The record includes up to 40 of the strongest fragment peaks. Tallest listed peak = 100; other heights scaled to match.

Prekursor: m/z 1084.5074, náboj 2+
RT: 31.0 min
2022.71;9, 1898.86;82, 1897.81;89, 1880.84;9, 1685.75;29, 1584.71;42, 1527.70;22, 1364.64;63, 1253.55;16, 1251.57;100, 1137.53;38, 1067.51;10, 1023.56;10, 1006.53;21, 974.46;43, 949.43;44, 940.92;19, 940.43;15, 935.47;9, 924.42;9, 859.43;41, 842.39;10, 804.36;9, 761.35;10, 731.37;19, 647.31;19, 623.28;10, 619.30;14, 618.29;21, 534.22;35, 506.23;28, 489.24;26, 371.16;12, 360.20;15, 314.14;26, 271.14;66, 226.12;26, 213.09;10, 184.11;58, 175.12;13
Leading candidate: (+57.02)-VNPDTGYINYDQLEENAR
Assignment confidence: about even, 60%
Observed mass: 2167.000 Da
Peak annotations:
* 175.12 = y1
* 360.20 = y3
* 489.24 = y4
* 618.29 = y5
* 731.37 = y6
* 859.43 = y7
* 974.46 = y8
* 1137.53 = y9
* 1251.57 = y10
* 1364.64 = y11
* 1527.70 = y12
* 1584.71 = y13
* 949.43 = y16 2+
* 271.14 = b2
* 804.36 = b7
* 842.39 = y7-NH3
* 1880.84 = y16-NH3
* 940.43 = y16-H2O 2+
* 940.92 = y16-NH3 2+
* 623.28 = b6-H2O
* 213.09 = int. PD
* 314.14 = int. PDT
* 371.16 = int. PDTG
* 506.23 = int. INYD
* 534.22 = int. PDTGY
* 647.31 = int. PDTGYI

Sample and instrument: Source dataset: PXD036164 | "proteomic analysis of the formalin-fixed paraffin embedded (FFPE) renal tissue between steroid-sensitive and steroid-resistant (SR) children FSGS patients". The analysed material came from Homo sapiens. The sample: material: kidney biopsy, formalin-fixed paraffin-embedded; clinical group: focal segmental glomerulosclerosis (children). Proteolytic enzyme: trypsin. Instrument = Q Exactive HF; fragmentation = HCD.